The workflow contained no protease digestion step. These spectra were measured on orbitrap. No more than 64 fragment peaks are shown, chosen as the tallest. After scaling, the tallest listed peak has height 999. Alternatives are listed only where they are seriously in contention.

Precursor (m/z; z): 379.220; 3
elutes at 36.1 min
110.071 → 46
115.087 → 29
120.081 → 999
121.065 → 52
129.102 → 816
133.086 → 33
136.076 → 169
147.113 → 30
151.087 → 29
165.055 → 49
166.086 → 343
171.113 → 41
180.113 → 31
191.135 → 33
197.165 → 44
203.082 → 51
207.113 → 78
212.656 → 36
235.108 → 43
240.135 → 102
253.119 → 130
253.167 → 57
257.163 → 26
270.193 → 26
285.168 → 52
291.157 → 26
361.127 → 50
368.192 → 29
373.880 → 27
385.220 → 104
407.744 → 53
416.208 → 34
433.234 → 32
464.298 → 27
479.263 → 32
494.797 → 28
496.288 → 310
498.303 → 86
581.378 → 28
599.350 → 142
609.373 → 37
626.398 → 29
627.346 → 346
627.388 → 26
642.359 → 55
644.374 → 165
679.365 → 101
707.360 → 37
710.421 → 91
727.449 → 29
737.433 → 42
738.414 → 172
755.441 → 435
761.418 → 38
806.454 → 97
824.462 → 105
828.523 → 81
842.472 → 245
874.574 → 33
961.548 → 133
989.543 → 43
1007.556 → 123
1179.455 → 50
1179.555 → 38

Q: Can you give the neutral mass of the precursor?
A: In daltons, 1134.638, from (m/z − 1.00728) × 3.

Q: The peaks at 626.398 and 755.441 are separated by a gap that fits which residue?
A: The separation is 129.043, consistent with glutamate (E) at residue mass 129.043.

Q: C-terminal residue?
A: F (phenylalanine).

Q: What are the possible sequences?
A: KIRDLEKSF (prob. 99%)

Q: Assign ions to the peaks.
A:
| m/z | ion |
|---|---|
| 166.086 | y1 |
| 253.119 | y2 |
| 1007.556 | y8 |
| 257.163 | b4^2 |
| 626.398 | b5 |
| 755.441 | b6 |
| 235.108 | y2-18 |
| 989.543 | y8-18 |
| 191.135 | b3-17^2 |
| 496.288 | b4-17 |
| 609.373 | b5-17 |
| 737.433 | b6-18 |
| 738.414 | b6-17 |
| 727.449 | a6 |
| 270.193 | int(IR) |
| 385.220 | int(IRD) |
| 498.303 | int(IRDL) |
| 120.081 | immonium F |

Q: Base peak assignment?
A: m/z 120.081, ion immonium F, the immonium ion of phenylalanine.

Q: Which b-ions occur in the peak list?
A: b4, b5 and b6.

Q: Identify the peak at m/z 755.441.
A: For m/z 755.441, the assignment is b6: the first 6 residues (KIRDLE), charge 1+.

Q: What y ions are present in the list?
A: y1, y2 and y8.